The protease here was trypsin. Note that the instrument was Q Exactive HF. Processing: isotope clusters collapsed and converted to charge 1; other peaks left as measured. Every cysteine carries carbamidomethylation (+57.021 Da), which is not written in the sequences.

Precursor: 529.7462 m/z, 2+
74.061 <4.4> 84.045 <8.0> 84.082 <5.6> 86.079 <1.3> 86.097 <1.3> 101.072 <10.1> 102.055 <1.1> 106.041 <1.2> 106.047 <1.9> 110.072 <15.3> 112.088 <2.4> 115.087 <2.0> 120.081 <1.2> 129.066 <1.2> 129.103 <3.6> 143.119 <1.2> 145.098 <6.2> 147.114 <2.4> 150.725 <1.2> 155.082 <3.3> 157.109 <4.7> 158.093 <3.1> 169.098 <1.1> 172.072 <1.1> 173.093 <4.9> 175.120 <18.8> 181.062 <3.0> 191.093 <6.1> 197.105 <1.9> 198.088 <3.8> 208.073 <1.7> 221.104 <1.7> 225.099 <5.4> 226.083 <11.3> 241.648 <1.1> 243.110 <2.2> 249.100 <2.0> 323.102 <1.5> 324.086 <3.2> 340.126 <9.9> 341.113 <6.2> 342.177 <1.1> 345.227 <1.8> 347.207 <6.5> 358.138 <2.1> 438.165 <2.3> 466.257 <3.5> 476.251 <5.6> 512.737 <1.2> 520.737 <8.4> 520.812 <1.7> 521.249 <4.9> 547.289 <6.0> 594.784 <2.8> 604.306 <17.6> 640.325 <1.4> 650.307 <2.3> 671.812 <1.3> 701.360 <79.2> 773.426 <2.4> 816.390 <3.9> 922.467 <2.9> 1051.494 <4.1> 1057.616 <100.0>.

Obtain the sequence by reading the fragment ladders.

The precursor m/z of 529.7462 at charge 2+ translates to a neutral mass of 1057.478 Da.

y series from the C-terminal end, starting value H2O + H+ (19.018):
y1 175.120: +156.102 = R
y3 347.207: +172.087 = perhaps A + T (order unknown)
y4 476.251: +129.044 = E
y5 547.289: +71.038 = A
y6 604.306: +57.017 = G
y7 701.360: +97.054 = P
y8 816.390: +115.030 = D
Going from the last y ion to the whole peptide (MH+): 242.10 = perhaps N + Q (order unknown)

b series, reading in from the N-terminus, initial value a proton (1.007):
b2 243.110: +242.103 = perhaps N + Q (order unknown)
b3 358.138: +115.028 = D

Combined: <242.103>DPGAE<172.087>R. These steps give only the mass of each gap.

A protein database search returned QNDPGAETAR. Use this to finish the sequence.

- QN: calculated 242.102, observed 242.103
- TA: calculated 172.085, observed 172.087
Calculated mass 1057.479 Da; observed 1057.478 Da.

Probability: 99%
What each peak is:
* 175.120 = y1+
* 347.207 = y3+
* 476.251 = y4+
* 547.289 = y5+
* 604.306 = y6+
* 701.360 = y7+
* 816.390 = y8+
* 243.110 = b2+
* 358.138 = b3+
* 157.109 = y1-H2O+
* 158.093 = y1-NH3+
* 342.177 = y7-H2O++
* 225.099 = b2-H2O+
* 226.083 = b2-NH3+
* 340.126 = b3-H2O+
* 341.113 = b3-NH3+
* 438.165 = b4-NH3+
* 101.072 = a1+
* 520.737 = precursor-H2O++
* 129.066 = internal GA
* 145.098 = internal TA-CO
* 155.082 = internal PG
* 173.093 = internal TA
* 74.061 = T immonium
* 84.045 = E-H2O immonium
* 102.055 = E immonium
* 112.088 = R-NH3 immonium